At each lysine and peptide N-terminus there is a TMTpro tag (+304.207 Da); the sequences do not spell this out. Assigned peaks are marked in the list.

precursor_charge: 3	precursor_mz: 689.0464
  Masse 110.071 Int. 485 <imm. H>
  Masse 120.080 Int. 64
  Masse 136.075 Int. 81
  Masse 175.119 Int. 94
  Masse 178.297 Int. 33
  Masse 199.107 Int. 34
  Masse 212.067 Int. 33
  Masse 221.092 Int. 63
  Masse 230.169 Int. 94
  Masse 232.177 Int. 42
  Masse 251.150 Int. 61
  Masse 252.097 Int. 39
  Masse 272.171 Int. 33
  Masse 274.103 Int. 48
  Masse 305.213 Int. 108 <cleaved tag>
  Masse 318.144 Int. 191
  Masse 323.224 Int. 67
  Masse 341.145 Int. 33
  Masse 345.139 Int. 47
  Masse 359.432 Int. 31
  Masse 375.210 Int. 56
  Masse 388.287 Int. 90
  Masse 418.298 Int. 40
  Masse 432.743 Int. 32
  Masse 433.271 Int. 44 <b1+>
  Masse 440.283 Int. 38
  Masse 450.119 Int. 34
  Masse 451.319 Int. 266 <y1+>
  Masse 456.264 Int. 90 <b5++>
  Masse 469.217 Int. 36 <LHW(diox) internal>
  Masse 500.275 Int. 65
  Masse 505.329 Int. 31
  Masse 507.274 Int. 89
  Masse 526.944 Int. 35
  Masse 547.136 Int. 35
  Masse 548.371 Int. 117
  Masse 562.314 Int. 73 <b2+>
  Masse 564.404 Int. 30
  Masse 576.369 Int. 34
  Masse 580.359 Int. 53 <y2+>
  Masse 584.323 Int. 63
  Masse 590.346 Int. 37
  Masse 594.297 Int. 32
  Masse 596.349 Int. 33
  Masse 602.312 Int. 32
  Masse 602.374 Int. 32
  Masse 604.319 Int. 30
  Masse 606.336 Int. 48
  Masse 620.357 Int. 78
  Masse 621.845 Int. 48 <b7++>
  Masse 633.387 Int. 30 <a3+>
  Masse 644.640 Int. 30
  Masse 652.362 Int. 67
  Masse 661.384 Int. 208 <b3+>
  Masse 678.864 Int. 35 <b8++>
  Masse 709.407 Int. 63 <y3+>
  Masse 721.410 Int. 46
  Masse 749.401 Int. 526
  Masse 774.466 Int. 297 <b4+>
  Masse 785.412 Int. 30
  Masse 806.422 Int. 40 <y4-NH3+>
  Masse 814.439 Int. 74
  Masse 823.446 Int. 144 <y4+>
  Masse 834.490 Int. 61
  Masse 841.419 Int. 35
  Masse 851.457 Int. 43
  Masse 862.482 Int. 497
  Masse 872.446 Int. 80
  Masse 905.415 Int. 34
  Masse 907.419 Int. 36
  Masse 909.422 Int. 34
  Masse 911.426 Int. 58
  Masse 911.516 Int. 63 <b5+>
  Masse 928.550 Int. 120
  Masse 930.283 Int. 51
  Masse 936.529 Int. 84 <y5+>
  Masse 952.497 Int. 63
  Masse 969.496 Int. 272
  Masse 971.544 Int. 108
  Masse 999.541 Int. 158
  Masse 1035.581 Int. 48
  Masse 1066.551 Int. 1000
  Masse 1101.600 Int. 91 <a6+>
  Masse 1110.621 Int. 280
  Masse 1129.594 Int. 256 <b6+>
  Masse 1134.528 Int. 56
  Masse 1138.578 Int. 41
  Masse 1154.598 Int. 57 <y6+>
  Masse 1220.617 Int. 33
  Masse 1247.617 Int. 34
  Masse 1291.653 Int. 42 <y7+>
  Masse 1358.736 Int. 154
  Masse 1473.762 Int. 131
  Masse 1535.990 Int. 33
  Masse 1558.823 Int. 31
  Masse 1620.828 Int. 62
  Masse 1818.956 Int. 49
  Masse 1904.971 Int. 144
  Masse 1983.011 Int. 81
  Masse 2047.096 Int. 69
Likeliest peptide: QEVLHW(diox)LNEEK (good, 90%)
Modified residues: dioxidation on W6
Theoretical neutral mass: 2064.1137 Da
Mass error: +1.8 ppm
Intensity explained: 28%
Cleavages seen: 10 of 10
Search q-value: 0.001
Protein's organism: Mus musculus
Measured neutral mass: 2064.117 Da

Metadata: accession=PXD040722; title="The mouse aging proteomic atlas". The sample was sourced from Mus musculus. Digestion: trypsin. Recorded on Orbitrap Fusion Lumos.